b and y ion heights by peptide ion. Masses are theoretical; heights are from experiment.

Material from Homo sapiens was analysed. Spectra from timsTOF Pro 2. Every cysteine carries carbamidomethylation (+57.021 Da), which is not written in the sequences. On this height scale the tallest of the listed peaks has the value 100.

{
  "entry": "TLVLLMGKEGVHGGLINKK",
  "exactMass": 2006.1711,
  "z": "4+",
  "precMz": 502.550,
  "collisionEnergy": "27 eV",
  "mzs": [734.409, 790.951, 668.888, 1151.653, 576.330, 640.378, 729.462, 433.764, 215.139, 668.376, 389.251, 511.809, 1279.748, 493.291, 427.292, 672.440, 502.335, 753.429, 866.521, 615.419, 1022.611, 965.589, 540.376, 809.971, 847.493],
  "intensities": [100, 71, 41, 40, 40, 36, 34, 33, 31, 29, 28, 25, 24, 23, 19, 19, 19, 18, 15, 14, 14, 13, 11, 6, 2],
  "ann": ["y14 2+", "y15 2+", "y13 2+", "y11", "y11 2+", "y12 2+", "y7", "y8 2+", "b2", "b13 2+", "y3", "y10 2+", "y12", "b9 2+", "b4", "y6", "y4", "b15 2+", "y8", "y5", "y10", "y9", "b5", "b16 2+", "y16 2+"]
}

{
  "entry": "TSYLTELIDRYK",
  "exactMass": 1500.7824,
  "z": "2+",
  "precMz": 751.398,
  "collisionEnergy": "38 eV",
  "mzs": [352.150, 1037.563, 465.234, 807.472, 694.388, 808.409, 310.176, 581.304, 1150.647, 1313.710, 466.277, 936.515, 1400.742, 566.282, 695.325, 921.493, 1192.621],
  "intensities": [100, 72, 62, 59, 44, 39, 39, 38, 34, 32, 31, 29, 23, 20, 16, 16, 9],
  "ann": ["b3", "y8", "b4", "y6", "y5", "b7", "y2", "y4", "y9", "y10", "y3", "y7", "y11", "b5", "b6", "b8", "b10"]
}

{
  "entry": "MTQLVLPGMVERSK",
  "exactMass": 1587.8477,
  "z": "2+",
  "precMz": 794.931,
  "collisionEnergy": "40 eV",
  "mzs": [1016.556, 686.391, 573.307, 903.472, 1115.624, 1356.767, 474.238, 233.095],
  "intensities": [100, 90, 88, 88, 88, 55, 43, 21],
  "ann": ["y9", "b6", "b5", "y8", "y10", "y12", "b4", "b2"]
}

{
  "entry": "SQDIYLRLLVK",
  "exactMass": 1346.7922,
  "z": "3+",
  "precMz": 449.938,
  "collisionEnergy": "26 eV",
  "mzs": [566.858, 741.535, 904.598, 472.349, 989.541, 509.345, 1102.625],
  "intensities": [100, 91, 68, 62, 32, 31, 22],
  "ann": ["y9 2+", "y6", "y7", "y4", "b8", "y8 2+", "b9"]
}

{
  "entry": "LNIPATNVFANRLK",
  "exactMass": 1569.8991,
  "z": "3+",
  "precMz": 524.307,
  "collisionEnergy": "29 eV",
  "mzs": [615.851, 1062.605, 672.393, 531.806, 1230.695, 228.134, 567.325, 424.261, 601.378, 1133.643, 260.197, 530.341, 1041.573, 610.356, 847.515, 724.399, 341.218, 729.415, 748.446, 961.558],
  "intensities": [100, 26, 24, 20, 18, 17, 16, 15, 14, 12, 11, 11, 11, 11, 10, 10, 10, 9, 8, 1],
  "ann": ["y11 2+", "y9", "y12 2+", "y9 2+", "y11", "b2", "y10 2+", "y7 2+", "y5", "y10", "y2", "y4", "b10", "b6", "y7", "b7", "b3", "y13 2+", "y6", "y8"]
}

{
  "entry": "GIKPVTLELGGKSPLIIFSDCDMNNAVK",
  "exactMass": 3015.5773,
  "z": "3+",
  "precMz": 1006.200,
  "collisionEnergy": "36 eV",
  "mzs": [932.569, 859.035, 1293.669, 976.085, 431.261, 1359.696, 1153.461, 1004.995, 1033.506, 689.409, 707.310, 745.951, 299.208, 1413.614, 1008.609, 951.587, 1300.530, 1236.647, 838.503, 676.345],
  "intensities": [100, 97, 89, 83, 77, 73, 72, 70, 67, 65, 64, 63, 61, 59, 57, 55, 44, 10, 9, 8],
  "ann": ["b18 2+", "b17 2+", "b24 2+", "b19 2+", "y4", "y25 2+", "y10", "y18 2+", "y19 2+", "b14 2+", "y12 2+", "b15 2+", "b3", "y12", "b10", "b9", "y11", "b23 2+", "b8", "y6"]
}

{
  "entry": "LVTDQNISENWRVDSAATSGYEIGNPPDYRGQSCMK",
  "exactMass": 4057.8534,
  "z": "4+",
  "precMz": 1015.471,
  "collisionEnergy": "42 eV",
  "mzs": [669.800, 314.207, 1302.079, 784.420, 515.234, 811.874, 986.438, 557.293, 1338.593, 1029.460],
  "intensities": [100, 78, 78, 73, 69, 69, 57, 37, 28, 7],
  "ann": ["y11 2+", "b3", "y24 2+", "b7", "y8 2+", "y14 2+", "y17 2+", "b5", "y11", "y8"]
}

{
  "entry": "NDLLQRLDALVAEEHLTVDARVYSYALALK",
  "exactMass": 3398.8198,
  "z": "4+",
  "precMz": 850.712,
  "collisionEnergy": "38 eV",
  "mzs": [627.864, 1073.561, 576.822, 1075.068, 1039.549, 910.507, 626.356, 785.435, 975.028, 456.245, 1152.637, 1039.553, 343.161, 726.396, 765.451, 370.706, 915.989, 661.875, 1124.602, 1109.079, 1216.663, 1236.664, 514.295, 740.405, 790.918, 966.513, 260.197, 1535.304, 331.234, 484.762, 734.912, 841.977, 520.280, 1254.720, 230.077, 859.447, 515.355, 444.318, 1570.822, 592.345, 928.514, 1580.828, 685.377, 1251.706, 1330.718, 968.516, 1016.047, 1274.176, 1451.785, 678.419, 1027.582, 1181.144, 1322.743, 853.489],
  "intensities": [100, 42, 28, 27, 24, 17, 17, 16, 16, 14, 13, 13, 12, 11, 11, 11, 10, 10, 9, 8, 8, 7, 7, 7, 7, 7, 7, 7, 7, 7, 7, 6, 6, 6, 6, 6, 5, 5, 5, 5, 4, 4, 4, 4, 4, 3, 3, 3, 3, 3, 2, 2, 2, 1],
  "ann": ["y11 2+", "b19 2+", "b10 2+", "y19 2+", "y18 2+", "y16 2+", "b11 2+", "y14 2+", "y17 2+", "b4", "b10", "b9", "b3", "b13 2+", "y7", "b6 2+", "b16 2+", "b12 2+", "y20 2+", "b20 2+", "y22 2+", "b22 2+", "y9 2+", "b6", "b14 2+", "b17 2+", "y2", "b27 2+", "y3", "b8 2+", "y13 2+", "y15 2+", "b9 2+", "y11", "b2", "b15 2+", "y5", "y4", "b28 2+", "y10 2+", "y8", "b14", "y12 2+", "b11", "y24 2+", "b8", "b18 2+", "y23 2+", "b13", "y6", "y9", "y21 2+", "b12", "b7"]
}

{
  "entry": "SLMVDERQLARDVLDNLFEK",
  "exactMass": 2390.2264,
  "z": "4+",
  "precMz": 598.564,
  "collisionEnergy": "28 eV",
  "mzs": [977.530, 928.470, 489.269, 650.351, 423.224, 332.164, 765.378, 650.346],
  "intensities": [100, 97, 75, 71, 64, 50, 50, 21],
  "ann": ["y8", "b16 2+", "y8 2+", "y5", "y3", "b3", "y6", "b11 2+"]
}